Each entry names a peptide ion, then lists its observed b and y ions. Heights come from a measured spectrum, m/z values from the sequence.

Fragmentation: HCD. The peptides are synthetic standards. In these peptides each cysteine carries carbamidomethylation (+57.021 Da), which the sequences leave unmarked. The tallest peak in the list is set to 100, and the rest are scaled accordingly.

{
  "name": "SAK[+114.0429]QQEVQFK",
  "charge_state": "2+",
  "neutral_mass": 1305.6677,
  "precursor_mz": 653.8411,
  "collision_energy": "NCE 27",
  "data": {"574.807": [100.0, "y8^2"],"906.468": [74.0, "y7"],"401.214": [63.0, "b3"],"778.409": [47.0, "y6"],"294.181": [35.0, "y2"],"650.351": [27.0, "y5"],"422.240": [25.0, "y3"],"521.308": [20.0, "y4"],"147.113": [17.0, "y1"],"885.442": [14.0, "b7"],"1013.501": [13.0, "b8"],"610.325": [12.0, "y9^2"],"529.273": [10.0, "b4"],"1148.606": [10.0, "y8"],"1160.569": [7.0, "b9"],"786.374": [6.0, "b6"],"159.076": [5.0, "b2"],"657.331": [4.0, "b5"]}
}

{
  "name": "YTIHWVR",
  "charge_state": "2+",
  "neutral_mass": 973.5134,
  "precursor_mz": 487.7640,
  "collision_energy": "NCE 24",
  "data": {"597.326": [100.0, "y4"],"355.708": [77.0, "y5^2"],"460.267": [62.0, "y3"],"406.232": [60.0, "y6^2"],"710.410": [60.0, "y5"],"299.166": [56.0, "y4^2"],"265.118": [37.0, "b2"],"515.261": [16.0, "b4"],"811.457": [16.0, "y6"],"175.119": [15.0, "y1"],"274.187": [11.0, "y2"],"701.341": [6.0, "b5"],"800.409": [6.0, "b6"],"378.202": [1.0, "b3"]}
}

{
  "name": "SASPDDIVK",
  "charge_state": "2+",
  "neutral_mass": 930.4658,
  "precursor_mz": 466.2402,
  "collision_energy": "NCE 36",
  "data": {"159.076": [100.0, "b2"],"343.690": [65.0, "y6^2"],"686.372": [60.0, "y6"],"589.319": [39.0, "y5"],"773.404": [35.0, "y7"],"147.113": [34.0, "y1"],"246.181": [29.0, "y2"],"474.292": [27.0, "y4"],"359.265": [15.0, "y3"],"246.108": [11.0, "b3"],"387.206": [5.0, "y7^2"],"844.441": [2.0, "y8"]}
}

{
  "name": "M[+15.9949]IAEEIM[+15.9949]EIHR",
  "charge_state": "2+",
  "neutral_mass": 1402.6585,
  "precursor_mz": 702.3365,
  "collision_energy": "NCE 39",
  "data": {"175.119": [100.0, "y1"],"261.127": [55.3, "b2"],"332.164": [46.0, "b3"],"312.178": [34.2, "y2"],"425.262": [31.6, "y3"],"554.305": [23.7, "y4"],"1143.546": [19.7, "y9"],"701.340": [15.8, "y5"],"943.467": [11.8, "y7"],"1072.509": [10.5, "y8"],"814.424": [7.9, "y6"],"461.206": [3.9, "b4"],"351.174": [2.6, "y5^2"]}
}

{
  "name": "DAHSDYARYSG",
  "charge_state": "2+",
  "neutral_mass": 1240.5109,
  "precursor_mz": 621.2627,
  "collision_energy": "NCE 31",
  "data": {"528.231": [100.0, "y9^2"],"918.395": [90.0, "y8"],"324.130": [45.0, "b3"],"831.363": [29.0, "y7"],"716.336": [22.0, "y6"],"563.749": [15.0, "y10^2"],"411.162": [8.0, "b4"],"526.189": [8.0, "b5"],"583.747": [8.0, "b10^2"],"458.699": [7.0, "b8^2"],"553.273": [7.0, "y5"],"482.236": [4.0, "y4"],"1055.454": [4.0, "y9"],"163.071": [3.0, "y2"],"187.071": [3.0, "b2"],"540.231": [3.0, "b9^2"]}
}

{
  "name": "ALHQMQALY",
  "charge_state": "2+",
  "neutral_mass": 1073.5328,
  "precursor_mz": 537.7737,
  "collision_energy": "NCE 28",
  "data": {"780.382": [100.0, "b7"],"182.081": [50.0, "y1"],"893.466": [27.0, "b8"],"709.345": [26.0, "b6"],"295.165": [24.0, "y2"],"390.695": [20.0, "b7^2"],"355.176": [11.0, "b6^2"],"450.246": [9.0, "b4"],"581.286": [9.0, "b5"],"185.128": [5.0, "b2"],"322.187": [5.0, "b3"],"447.237": [3.0, "b8^2"],"366.202": [1.0, "y3"]}
}

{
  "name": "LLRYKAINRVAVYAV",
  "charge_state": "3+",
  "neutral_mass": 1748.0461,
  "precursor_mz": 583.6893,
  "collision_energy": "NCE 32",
  "data": {"780.972": [100.0, "b13^2"],"699.441": [90.0, "b12^2"],"816.491": [62.0, "b14^2"],"118.086": [28.0, "y1"],"189.123": [24.0, "y2"],"649.906": [22.0, "b11^2"],"564.854": [4.0, "b9^2"],"352.187": [2.0, "y3"],"373.240": [2.0, "b6^2"],"383.277": [2.0, "b3"],"614.388": [2.0, "b10^2"],"674.435": [1.0, "b5"],"745.472": [1.0, "b6"],"891.505": [1.0, "y8"]}
}

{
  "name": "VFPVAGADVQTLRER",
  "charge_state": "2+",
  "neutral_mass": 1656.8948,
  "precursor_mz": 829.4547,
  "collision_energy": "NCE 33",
  "data": {"706.386": [100.0, "y13^2"],"451.264": [27.0, "y7^2"],"779.920": [18.0, "y14^2"],"901.521": [12.0, "y7"],"175.119": [10.0, "y1"],"247.144": [8.0, "b2"],"344.197": [6.0, "b3"],"1144.607": [6.0, "y10"],"1215.644": [6.0, "y11"],"608.326": [5.0, "y11^2"],"1411.765": [5.0, "y13"],"572.807": [3.0, "y10^2"],"1483.790": [3.0, "b14"],"304.162": [2.0, "y2"],"514.302": [2.0, "b5"],"657.860": [2.0, "y12^2"],"757.388": [2.0, "b8"],"802.453": [2.0, "y6"],"1016.548": [2.0, "y8"],"1314.712": [2.0, "y12"],"443.265": [1.0, "b4"],"508.778": [1.0, "y8^2"],"674.394": [1.0, "y5"],"1087.585": [1.0, "y9"]}
}

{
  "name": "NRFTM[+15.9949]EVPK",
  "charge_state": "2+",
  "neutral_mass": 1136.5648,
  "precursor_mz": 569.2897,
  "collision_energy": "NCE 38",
  "data": {"244.166": [100.0, "y2"],"795.345": [78.0, "b6"],"147.113": [30.0, "y1"],"666.303": [19.0, "b5"],"894.414": [14.0, "b7"],"519.267": [11.0, "b4"],"867.428": [9.0, "y7"],"271.151": [7.0, "b2"],"333.655": [3.0, "b5^2"],"343.234": [3.0, "y3"],"398.176": [3.0, "b6^2"],"418.220": [2.0, "b3"]}
}

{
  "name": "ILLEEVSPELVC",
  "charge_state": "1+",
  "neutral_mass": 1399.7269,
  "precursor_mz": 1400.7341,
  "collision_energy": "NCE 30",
  "data": {"617.296": [100.0, "y5"],"704.328": [35.0, "y6"],"227.175": [32.0, "b2"],"598.345": [24.0, "b5"],"697.413": [22.0, "b6"],"179.048": [20.0, "y1"],"469.302": [18.0, "b4"],"278.117": [15.0, "y2"],"1010.540": [15.0, "b9"],"340.259": [10.0, "b3"],"391.201": [10.0, "y3"],"784.445": [9.0, "b7"]}
}

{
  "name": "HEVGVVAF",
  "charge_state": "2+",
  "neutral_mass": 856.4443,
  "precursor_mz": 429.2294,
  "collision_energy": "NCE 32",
  "data": {"166.086": [100.0, "y1"],"522.267": [81.0, "b5"],"267.109": [35.0, "b2"],"621.336": [35.0, "b6"],"237.123": [25.0, "y2"],"423.199": [23.0, "b4"],"366.177": [14.0, "b3"],"692.373": [7.0, "b7"]}
}